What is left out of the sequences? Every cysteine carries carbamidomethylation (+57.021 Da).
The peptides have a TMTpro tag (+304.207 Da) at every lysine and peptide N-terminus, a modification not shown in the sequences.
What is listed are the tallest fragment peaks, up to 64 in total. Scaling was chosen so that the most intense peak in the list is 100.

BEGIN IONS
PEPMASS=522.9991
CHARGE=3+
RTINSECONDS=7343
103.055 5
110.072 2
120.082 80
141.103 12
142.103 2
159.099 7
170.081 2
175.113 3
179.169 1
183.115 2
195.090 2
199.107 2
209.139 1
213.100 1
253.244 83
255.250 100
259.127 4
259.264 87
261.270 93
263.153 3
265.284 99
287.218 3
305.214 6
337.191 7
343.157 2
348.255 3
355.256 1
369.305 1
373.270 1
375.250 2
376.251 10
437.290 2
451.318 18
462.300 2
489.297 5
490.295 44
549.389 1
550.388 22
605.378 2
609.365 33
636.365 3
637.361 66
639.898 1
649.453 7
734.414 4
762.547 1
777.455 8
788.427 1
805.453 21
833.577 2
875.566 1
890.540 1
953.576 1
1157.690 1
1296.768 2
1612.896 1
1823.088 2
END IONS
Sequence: ANFPALVVK
Estimated confidence: 99%
Elemental formula: C62[13C]14H125N13[15N]4O17; Theoretical neutral mass: 1565.9790 Da; Error: -2.3 ppm; Cleavages seen: 8 of 8; Termini: one end was not made by the enzyme; Order not shown by the fragments: none
Annotated peaks:
Imm-F 120.08
intact tag 305.21
a1 348.26
b1 376.25
y1 451.32
a2 462.30
b2 490.30
y2 550.39
a3 609.37
b3 637.36
y3 649.45
b4 734.41
y4 762.55
a5 777.46
b5-NH3 788.43
b5 805.45
y5 833.58

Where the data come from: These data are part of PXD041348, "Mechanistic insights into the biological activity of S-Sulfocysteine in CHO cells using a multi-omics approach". Taxon: Cricetulus griseus. Proteins were subjected to digestion with trypsin. The experiment used timsTOF Pro as its mass spectrometer.